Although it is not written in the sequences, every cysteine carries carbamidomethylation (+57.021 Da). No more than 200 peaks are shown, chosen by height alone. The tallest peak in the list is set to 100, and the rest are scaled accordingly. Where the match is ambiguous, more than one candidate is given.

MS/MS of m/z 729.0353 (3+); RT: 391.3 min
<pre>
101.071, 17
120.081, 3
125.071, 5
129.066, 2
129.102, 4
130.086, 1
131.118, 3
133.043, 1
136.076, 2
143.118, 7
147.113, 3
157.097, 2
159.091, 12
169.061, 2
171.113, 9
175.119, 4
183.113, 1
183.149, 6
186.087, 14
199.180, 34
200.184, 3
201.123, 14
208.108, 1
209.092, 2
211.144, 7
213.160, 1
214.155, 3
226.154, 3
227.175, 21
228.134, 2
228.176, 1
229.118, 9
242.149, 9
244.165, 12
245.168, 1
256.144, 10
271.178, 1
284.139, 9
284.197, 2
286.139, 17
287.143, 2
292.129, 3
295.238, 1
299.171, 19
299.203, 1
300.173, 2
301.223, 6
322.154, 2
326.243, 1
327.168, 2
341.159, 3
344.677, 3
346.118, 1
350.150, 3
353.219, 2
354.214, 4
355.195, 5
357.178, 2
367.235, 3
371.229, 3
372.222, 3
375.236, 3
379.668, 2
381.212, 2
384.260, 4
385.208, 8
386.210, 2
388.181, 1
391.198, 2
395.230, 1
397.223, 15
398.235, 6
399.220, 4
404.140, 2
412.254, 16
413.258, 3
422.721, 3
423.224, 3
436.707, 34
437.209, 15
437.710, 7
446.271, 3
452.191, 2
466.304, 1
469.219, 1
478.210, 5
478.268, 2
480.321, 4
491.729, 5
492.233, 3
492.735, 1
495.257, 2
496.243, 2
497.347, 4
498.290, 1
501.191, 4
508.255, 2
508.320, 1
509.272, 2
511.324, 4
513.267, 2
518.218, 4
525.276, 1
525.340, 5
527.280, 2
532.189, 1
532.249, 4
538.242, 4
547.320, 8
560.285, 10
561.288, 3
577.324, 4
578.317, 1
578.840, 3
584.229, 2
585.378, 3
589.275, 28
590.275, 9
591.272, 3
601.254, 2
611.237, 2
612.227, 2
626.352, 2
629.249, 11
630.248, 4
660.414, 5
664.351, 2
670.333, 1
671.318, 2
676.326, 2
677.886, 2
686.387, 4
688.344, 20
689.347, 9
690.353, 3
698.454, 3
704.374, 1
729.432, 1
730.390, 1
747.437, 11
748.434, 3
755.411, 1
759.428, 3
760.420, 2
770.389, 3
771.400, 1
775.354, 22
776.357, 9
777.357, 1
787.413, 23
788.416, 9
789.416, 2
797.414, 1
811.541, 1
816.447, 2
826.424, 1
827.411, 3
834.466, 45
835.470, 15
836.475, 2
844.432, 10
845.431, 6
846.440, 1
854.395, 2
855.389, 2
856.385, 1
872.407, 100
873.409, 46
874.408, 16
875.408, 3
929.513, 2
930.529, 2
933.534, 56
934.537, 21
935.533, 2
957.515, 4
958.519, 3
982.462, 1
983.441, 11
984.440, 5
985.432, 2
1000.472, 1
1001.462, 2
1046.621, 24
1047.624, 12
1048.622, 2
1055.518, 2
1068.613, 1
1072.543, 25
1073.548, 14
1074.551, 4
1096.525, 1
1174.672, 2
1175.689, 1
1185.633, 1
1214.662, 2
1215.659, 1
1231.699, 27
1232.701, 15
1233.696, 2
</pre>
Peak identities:
- 101.071: imm(Q)
- 129.102: y1-18
- 130.086: y1-17
- 133.043: imm(C(cam))
- 136.076: imm(Y)
- 147.113: y1
- 159.091: imm(W)
- 183.149: a2
- 211.144: b2
- 226.154: y2-18
- 244.165: y2
- 245.168: y2 iso1
- 286.139: internal GLD
- 287.143: internal GLD iso1
- 341.159: internal PWG
- 346.118: internal GCQ
- 354.214: y3-18
- 355.195: y3-17
- 357.178: internal DLQ
- 372.222: y3
- 379.668: y6-17^2
- 385.208: internal VGLD
- 386.210: internal VGLD iso1
- 388.181: y6^2
- 391.198: internal YQV
- 397.223: b3
- 399.220: internal GLDL
- 404.140: internal WGC
- 436.707: y7^2
- 437.209: y7^2 iso1
- 437.710: y7^2 iso2
- 469.219: internal QPWG
- 478.210: internal WYQ
- 501.191: internal PWGC
- 532.249: y4
- 560.285: b4
- 561.288: b4 iso1
- 589.275: y5
- 590.275: y5 iso1
- 629.249: internal PWGCQ
- 630.248: internal PWGCQ iso1
- 670.333: b5-18
- 671.318: b5-17
- 688.344: b5
- 689.347: b5 iso1
- 690.353: b5 iso2
- 770.389: b6-17
- 775.354: y6
- 776.357: y6 iso1
- 777.357: y6 iso2
- 787.413: b6
- 788.416: b6 iso1
- 789.416: b6 iso2
- 826.424: b7-18
- 827.411: b7-17
- 844.432: b7
- 845.431: b7 iso1
- 846.440: b7 iso2
- 872.407: y7
- 873.409: y7 iso1
- 874.408: y7 iso2
- 875.408: y7 iso3
- 957.515: b8
- 958.519: b8 iso1
- 983.441: y8-17
- 984.440: y8-17 iso1
- 1000.472: y8
- 1055.518: b9-17
- 1072.543: b9
- 1073.548: b9 iso1
- 1074.551: b9 iso2
- 1096.525: y9-17
- 1185.633: b10
Likeliest peptide: PLWYQVGLDLQPWGCQPK
Confidence: 0.99
Modifications: only the fixed ones | Elemental formula: C103H149N25O26S | Bond coverage: 16 of 17 | Source protein: Transmembrane protein 89 (TMEM89, A2RUT3) | Protein's organism: Homo sapiens | Observed mass: 2184.084 Da | Residues whose order the peaks leave open: P1-L2

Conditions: Material from Homo sapiens was analysed. Sample conditions: material: ejaculated spermatozoa. Enzyme used for proteolysis: trypsin. Dissociation method: HCD.